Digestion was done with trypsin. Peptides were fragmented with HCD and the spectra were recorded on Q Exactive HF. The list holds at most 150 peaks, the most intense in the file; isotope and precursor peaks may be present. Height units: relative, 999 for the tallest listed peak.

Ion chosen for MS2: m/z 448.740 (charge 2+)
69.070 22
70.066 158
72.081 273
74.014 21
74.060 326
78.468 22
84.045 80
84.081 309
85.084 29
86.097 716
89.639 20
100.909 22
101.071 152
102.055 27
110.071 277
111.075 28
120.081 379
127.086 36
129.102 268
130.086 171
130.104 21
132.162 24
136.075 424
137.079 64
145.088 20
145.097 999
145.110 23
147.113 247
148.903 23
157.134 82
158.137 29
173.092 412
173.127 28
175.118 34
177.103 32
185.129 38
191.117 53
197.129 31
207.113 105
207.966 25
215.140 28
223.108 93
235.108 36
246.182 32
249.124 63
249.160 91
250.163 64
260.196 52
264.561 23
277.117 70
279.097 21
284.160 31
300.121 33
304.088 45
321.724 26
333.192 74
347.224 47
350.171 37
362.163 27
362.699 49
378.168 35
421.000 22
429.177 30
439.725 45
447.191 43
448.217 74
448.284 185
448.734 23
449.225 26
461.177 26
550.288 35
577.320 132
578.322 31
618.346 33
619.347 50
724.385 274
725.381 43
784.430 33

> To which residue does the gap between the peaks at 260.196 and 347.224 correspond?
The residue matching the gap of 87.028 is serine (S), residue mass 87.032.

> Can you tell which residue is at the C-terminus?
Lysine, symbol K.

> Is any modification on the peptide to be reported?
No.

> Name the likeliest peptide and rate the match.
TAFETSLK [0.99]

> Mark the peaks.
145.10 -> a2+ | 86.10 -> imm(L/I) | 173.09 -> b2+ | 120.08 -> imm(F) | 74.06 -> a1+ | 84.08 -> imm(K-NH3) | 724.39 -> y6+ | 129.10 -> y1-H2O+ | 147.11 -> y1+ | 130.09 -> y1-NH3+ | 577.32 -> y5+ | 84.05 -> imm(E-H2O) | 277.12 -> int FE | 249.12 -> int FE-CO | 260.20 -> y2+ | 362.70 -> y6++ | 347.22 -> y3+ | 378.17 -> int FET | 578.32 -> y5+ isotope | 85.08 -> imm(K-NH3) isotope | 102.06 -> imm(E) | 130.10 -> y1-H2O+ isotope

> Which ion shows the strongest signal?
m/z 145.097: a2+, the first 2 residues (TA), charge 1+, minus CO.

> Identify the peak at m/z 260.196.
m/z 260.196 corresponds to y2+, i.e. the last 2 residues (LK), charge 1+.

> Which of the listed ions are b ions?
b2.

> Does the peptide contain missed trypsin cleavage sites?
None present.